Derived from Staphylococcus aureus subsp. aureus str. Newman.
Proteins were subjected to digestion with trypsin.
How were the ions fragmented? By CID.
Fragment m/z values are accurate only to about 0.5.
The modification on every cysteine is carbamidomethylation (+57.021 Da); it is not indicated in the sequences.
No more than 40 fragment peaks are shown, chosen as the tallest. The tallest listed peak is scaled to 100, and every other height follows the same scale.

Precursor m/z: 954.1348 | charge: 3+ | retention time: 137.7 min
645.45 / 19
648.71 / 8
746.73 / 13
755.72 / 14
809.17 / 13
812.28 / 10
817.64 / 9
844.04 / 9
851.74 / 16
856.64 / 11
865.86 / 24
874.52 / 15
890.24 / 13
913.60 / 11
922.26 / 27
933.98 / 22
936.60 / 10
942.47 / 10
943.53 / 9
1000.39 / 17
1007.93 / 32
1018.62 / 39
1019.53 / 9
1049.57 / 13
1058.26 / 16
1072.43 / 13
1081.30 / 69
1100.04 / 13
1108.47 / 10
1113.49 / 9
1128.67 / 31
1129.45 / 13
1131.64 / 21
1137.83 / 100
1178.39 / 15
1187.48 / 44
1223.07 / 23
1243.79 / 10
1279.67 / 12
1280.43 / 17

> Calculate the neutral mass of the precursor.
Mass (neutral) 2859.383 Da, computed as (m/z − 1.00728) × 3.

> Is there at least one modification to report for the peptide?
Yes, the peptide bears a heavy SILAC label on K28.

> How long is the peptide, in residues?
28 residues.

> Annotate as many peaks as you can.
y7 = 645.45 | y16++ = 755.72 | b14++ = 809.17 | y17++ = 812.28 | y9 = 817.64 | b15++ = 865.86 | y10 = 874.52 | b16++ = 922.26 | y19++ = 933.98 | y20++ = 1007.93 | y12 = 1018.62 | y12 M+1 = 1019.53 | b20++ = 1058.26 | y21++ = 1081.30 | y13 = 1131.64 | y22++ = 1137.83 | y23-H2O++ = 1178.39 | y23++ = 1187.48 | y24++ = 1223.07 | y25++ = 1279.67

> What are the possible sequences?
SSQNAVLFFDEIHQIIGSGATGSDSGSK(+8.01)
Probability: 0.99

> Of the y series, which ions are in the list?
y7, y9, y10, y12, y13, y16, y17, y19, y20, y21, y22, y23, y24 and y25.

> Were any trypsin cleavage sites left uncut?
Zero missed sites.